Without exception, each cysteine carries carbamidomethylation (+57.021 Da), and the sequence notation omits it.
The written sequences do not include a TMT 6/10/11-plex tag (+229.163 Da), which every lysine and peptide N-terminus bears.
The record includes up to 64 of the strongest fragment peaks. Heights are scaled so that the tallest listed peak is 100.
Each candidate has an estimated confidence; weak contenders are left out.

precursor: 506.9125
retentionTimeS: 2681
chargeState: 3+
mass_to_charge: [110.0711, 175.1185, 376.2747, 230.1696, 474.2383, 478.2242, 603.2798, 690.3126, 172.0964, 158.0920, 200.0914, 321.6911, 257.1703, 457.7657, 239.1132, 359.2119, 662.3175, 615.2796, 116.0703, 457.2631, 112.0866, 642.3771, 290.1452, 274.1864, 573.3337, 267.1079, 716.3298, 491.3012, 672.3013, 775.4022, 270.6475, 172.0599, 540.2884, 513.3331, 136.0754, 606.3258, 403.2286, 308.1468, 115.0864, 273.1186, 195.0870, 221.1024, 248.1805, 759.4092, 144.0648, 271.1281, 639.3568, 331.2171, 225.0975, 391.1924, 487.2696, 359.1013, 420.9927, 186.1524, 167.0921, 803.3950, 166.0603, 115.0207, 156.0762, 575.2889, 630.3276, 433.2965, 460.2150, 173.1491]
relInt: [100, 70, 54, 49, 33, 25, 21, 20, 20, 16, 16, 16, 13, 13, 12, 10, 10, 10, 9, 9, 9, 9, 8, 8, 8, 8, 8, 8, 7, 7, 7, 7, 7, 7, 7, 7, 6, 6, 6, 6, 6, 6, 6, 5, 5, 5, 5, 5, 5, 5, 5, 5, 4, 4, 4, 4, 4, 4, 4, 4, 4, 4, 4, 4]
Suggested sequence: EN(+0.98)ESLTHSTDR
How sure: very high, 99%
Other contenders: none close
PTMs: deamidation on N2
Molecular formula: C58[13C]4H100N17[15N]O26
Theoretical neutral mass: 1517.7161 Da
Error: -0.3 ppm
Bond coverage: 10 of 10
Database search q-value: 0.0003
Protein's organism: Homo sapiens
Neutral mass: 1517.716 Da
Order not shown by the fragments: none
Assigned peaks: Imm-H = 110.0711 | Imm-R-NH3 = 112.0866 | y(1)-NH3+ = 158.0920 | y(1)+ = 175.1185 | int TH-H2O = 221.1024 | int HS = 225.0975 | tag ion = 230.1696 | int TH = 239.1132 | y(2)-NH3+ = 273.1186 | y(2)+ = 290.1452 | y(5)++ = 308.1468 | a(1)+ = 331.2171 | b(1)+ = 359.2119 | y(3)+ = 391.1924 | y(4)-H2O+ = 460.2150 | b(2)+ = 474.2383 | y(4)+ = 478.2242 | a(3)+ = 575.2889 | b(3)+ = 603.2798 | y(5)+ = 615.2796 | a(4)+ = 662.3175 | b(4)-H2O+ = 672.3013 | b(4)+ = 690.3126 | y(6)+ = 716.3298 | a(5)+ = 775.4022 | b(5)+ = 803.3950

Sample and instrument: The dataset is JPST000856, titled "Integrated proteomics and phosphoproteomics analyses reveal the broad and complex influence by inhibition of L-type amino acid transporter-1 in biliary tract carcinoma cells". Organism: Homo sapiens. The protease here was trypsin. Instrument: Q Exactive.